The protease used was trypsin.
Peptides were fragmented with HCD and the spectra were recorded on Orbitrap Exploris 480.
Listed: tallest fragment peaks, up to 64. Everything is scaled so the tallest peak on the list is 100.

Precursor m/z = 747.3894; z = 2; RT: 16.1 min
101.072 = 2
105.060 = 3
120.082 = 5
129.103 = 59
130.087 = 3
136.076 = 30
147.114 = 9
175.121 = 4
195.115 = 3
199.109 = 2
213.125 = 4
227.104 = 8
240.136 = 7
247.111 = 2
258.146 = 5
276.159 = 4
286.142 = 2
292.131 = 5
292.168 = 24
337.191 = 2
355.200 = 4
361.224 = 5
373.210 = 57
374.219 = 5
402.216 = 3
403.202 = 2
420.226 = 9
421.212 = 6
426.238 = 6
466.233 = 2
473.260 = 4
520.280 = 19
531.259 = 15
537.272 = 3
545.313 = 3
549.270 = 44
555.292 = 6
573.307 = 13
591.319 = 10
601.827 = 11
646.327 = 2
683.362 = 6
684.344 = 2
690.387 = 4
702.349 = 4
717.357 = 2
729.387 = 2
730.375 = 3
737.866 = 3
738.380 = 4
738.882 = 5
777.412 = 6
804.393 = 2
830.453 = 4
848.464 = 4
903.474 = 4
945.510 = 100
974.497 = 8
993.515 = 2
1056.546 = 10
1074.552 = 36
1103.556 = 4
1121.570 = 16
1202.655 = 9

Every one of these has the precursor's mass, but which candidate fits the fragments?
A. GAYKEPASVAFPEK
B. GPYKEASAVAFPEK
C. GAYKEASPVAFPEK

Select A (GAYKEPASVAFPEK). Matches among the b and y ions: 23 for A, 12 for B and 19 for C.

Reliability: 99%
Annotated peaks: a2+ at 101.072, F immonium at 120.082, y1-H2O+ at 129.103, y1-NH3+ at 130.087, Y immonium at 136.076, y1+ at 147.114, internal EP-CO at 199.109, internal EP at 227.104, y2-H2O+ at 258.146, y2+ at 276.159, b3+ at 292.131, internal YK at 292.168, y3-H2O+ at 355.200, y3+ at 373.210, b4-H2O+ at 402.216, b4-NH3+ at 403.202, b4+ at 420.226, internal YKE at 421.212, internal KEPA at 426.238, y9++ at 473.260, y4+ at 520.280, b5-H2O+ at 531.259, b5+ at 549.270, y5-H2O+ at 573.307, y5+ at 591.319, y11++ at 601.827, b6+ at 646.327, y12++ at 683.362, y6+ at 690.387, b7+ at 717.357, parent-H2O++ at 738.380, parent-NH3++ at 738.882, y7+ at 777.412, b8+ at 804.393, y8-H2O+ at 830.453, y8+ at 848.464, b9+ at 903.474, y9+ at 945.510, b10+ at 974.497, y10-H2O+ at 1056.546, y10+ at 1074.552, b11-H2O+ at 1103.556, b11+ at 1121.570, y11+ at 1202.655